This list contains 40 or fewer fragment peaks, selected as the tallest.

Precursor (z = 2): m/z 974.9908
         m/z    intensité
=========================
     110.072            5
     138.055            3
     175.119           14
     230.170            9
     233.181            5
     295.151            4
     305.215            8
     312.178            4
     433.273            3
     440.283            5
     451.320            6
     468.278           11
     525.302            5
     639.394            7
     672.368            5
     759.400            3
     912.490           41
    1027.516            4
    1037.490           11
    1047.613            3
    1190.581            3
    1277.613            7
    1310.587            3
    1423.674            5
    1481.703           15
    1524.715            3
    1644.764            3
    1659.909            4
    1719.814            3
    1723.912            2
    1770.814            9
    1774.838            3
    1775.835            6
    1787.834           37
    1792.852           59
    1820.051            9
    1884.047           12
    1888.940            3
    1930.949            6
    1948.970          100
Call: (tmtpro)-YGFSYDGSELTIHR
Conf.: secure, 99%
Mass error: +1.0 ppm
Explained intensity: 59%
From protein: Neural cell adhesion molecule 1 (NCAM1, A0A9F5MQT0)
Protein positions: 259-272
Organism: Python bivittatus
Residues the ladder does not order: G7-E9
Explained peaks:
* 175.119 = y1
* 312.178 = y2
* 639.394 = y5
* 912.490 = y8
* 1027.516 = y9
* 1190.581 = y10
* 1277.613 = y11
* 1481.703 = y13
* 468.278 = b1
* 525.302 = b2
* 672.368 = b3
* 759.400 = b4
* 1037.490 = b6
* 1310.587 = b9
* 1423.674 = b10
* 1524.715 = b11
* 295.151 = y2-NH3
* 440.283 = a1
* 1948.970 = parent
* 110.072 = imm H
* 305.215 = whole tag

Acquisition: Organism(s): Python bivittatus. Sample conditions: material: heart ventricle tissue; mixed: pooled feeding timepoints (TMT multiplex). Enzymatic digestion was performed using trypsin. Instrument used: Q Exactive HF-X. Fragment peaks have been charge-reduced to 1+ wherever their charge could be determined.